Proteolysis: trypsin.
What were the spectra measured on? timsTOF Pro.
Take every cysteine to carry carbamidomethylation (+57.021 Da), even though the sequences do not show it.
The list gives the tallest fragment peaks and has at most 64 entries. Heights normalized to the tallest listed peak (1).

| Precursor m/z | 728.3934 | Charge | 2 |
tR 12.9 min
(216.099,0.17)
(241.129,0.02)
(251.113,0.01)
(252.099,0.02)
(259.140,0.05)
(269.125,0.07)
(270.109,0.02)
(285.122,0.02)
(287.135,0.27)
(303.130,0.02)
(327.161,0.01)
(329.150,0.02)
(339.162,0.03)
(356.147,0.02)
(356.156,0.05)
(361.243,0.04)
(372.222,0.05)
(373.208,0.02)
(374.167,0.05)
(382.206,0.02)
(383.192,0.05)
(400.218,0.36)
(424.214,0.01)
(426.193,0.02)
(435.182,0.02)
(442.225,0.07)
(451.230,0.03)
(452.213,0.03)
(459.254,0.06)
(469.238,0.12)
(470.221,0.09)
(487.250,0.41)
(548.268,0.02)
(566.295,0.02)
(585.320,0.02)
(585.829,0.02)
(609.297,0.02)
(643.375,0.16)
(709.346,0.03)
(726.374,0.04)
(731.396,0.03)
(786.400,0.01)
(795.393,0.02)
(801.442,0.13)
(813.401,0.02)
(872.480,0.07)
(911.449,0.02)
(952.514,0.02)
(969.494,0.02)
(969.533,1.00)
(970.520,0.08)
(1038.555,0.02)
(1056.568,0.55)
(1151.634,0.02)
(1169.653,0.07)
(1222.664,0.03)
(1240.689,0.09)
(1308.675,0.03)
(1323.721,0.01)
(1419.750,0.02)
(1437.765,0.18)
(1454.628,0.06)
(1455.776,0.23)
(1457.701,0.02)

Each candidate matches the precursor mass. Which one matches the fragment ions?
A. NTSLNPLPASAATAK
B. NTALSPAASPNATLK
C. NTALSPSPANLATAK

B
How many b and y ions match? 3 for A, 15 for B and 10 for C.

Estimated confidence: 99%
Peak labels:
361.243 y3
643.375 y6
801.442 y8
872.480 y9
969.533 y10
1056.568 y11
1169.653 y12
585.320 y12++
1240.689 y13
216.099 b2
287.135 b3
400.218 b4
487.250 b5
726.374 b8
813.401 b9
952.514 y10-NH3
1038.555 y11-H2O
1151.634 y12-H2O
1222.664 y13-H2O
1323.721 y14-H2O
269.125 b3-H2O
270.109 b3-NH3
382.206 b4-H2O
383.192 b4-NH3
469.238 b5-H2O
470.221 b5-NH3
566.295 b6-H2O
709.346 b8-NH3
795.393 b9-H2O
259.140 a3
372.222 a4
459.254 a5
1455.776 prec
373.208 TALS internal